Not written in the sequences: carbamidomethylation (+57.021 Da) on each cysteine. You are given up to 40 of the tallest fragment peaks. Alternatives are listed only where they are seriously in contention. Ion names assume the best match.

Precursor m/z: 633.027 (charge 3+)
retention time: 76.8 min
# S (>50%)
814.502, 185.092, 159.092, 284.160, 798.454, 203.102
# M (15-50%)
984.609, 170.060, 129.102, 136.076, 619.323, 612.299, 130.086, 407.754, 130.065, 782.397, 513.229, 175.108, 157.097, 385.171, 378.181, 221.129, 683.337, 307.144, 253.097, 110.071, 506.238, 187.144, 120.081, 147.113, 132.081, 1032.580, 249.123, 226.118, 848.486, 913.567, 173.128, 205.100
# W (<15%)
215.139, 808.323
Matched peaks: 129.102 [y1-18]; 130.086 [y1-17]; 147.113 [y1]; 175.108 [a2]; 185.092 [b2-18]; 203.102 [b2]; 284.160 [b3-18]; 385.171 [PSAE internal]; 407.754 [y7^2]; 513.229 [PSAEQ internal]; 612.299 [PSAEQV internal]; 798.454 [y15^2]; 814.502 [y7]; 913.567 [y8]; 984.609 [y9]
Candidate: TTVPSAEQVAVPESLLKK
P(correct): 0.90
Calculated monoisotopic mass: 1896.0568 Da
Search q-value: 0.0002
Taxon: Phaffia rhodozyma
Measured neutral mass: 1896.059 Da

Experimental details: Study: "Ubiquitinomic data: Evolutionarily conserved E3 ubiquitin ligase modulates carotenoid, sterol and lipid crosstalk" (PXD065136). The analysed material came from Phaffia rhodozyma. Sample details: strain: CBS 6938; genotype: wild type; material: cells; time: 12 h culture; extract: K-ε-GG ubiquitin remnant peptide enrichment. The digest was prepared with trypsin. Acquisition details: instrument Q Exactive HF-X, fragmentation HCD.